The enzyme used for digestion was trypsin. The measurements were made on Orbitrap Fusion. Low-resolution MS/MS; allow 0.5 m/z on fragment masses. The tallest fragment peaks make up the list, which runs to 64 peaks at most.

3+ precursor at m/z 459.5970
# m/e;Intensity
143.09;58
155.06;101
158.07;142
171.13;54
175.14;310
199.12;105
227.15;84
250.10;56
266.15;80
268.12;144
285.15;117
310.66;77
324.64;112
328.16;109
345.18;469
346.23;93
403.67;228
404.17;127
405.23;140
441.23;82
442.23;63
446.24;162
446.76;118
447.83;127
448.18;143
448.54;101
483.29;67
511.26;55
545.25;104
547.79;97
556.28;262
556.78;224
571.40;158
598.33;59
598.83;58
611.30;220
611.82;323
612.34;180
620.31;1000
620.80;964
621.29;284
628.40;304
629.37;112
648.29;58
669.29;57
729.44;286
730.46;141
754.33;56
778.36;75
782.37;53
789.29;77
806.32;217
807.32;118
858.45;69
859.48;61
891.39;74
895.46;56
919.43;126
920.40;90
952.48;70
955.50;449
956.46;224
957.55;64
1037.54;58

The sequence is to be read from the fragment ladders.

Charge 3+ and m/z 459.5970 put the neutral mass of the precursor at 1375.769 Da.

Here is the y series, read from the C-terminus and starting from water plus a proton (19.018):
y1 175.14: +156.12 = R
y3 345.18: +170.04 = a gap that fits A + V, or G + L/I (order open)
y5 571.40: +226.22 = a gap that fits E + P, or L/I + L/I (order open)
y6 628.40: +57.00 = G
y7 729.44: +101.04 = T
y8 858.45: +129.01 = E
y9 955.50: +97.05 = P
Subtract the last y ion from the whole peptide (MH+): 421.28 = an open gap

Take a proton (1.007) as the start and read the b series from the N-terminus:
b2 266.15: +265.14 = a gap that fits H + K/Q (order open)
b ion 648.29: +382.14 = an open gap
b ion 806.32: +158.03 = a gap that fits A + S, or G + T (order open)
b ion 919.43: +113.11 = L/I

Between the cleavages of b 266.15 and y 955.50, by the precursor mass: 156.13 = R
Between the cleavages of b 919.43 and y 345.18, by the precursor mass: 113.17 = L/I

The steps fix <gap 265.14>RPETGLL<gap 170.04>R, where a mass stands for residues that they leave open. Mass does not tell L from I, so L stands for either.

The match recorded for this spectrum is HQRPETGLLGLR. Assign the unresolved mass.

HQ accounts for the 265.14 gap (calc. 265.117).
GL accounts for the 170.04 gap (calc. 170.106).
Peptide mass: 1375.768 Da (calculated).

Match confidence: 99%
Peak labels: y1-NH3 158.07, y1 175.14, b2 266.15, b5(2+) 324.64, y3-NH3 328.16, y3 345.18, b7(2+) 403.67, b3-NH3 405.23, y4-NH3 441.23, b10(2+) 545.25, y10(2+) 556.28, y5 571.40, y11-H2O(2+) or y6-NH3 611.30, y11(2+) 620.31, y6 628.40, y6 13C 629.37, b5 648.29, y7 729.44, y7 13C 730.46, b7-NH3 789.29, b7 806.32, b7 13C 807.32, y8 858.45, b8 919.43, b8 13C 920.40, y9 955.50, y9 13C 956.46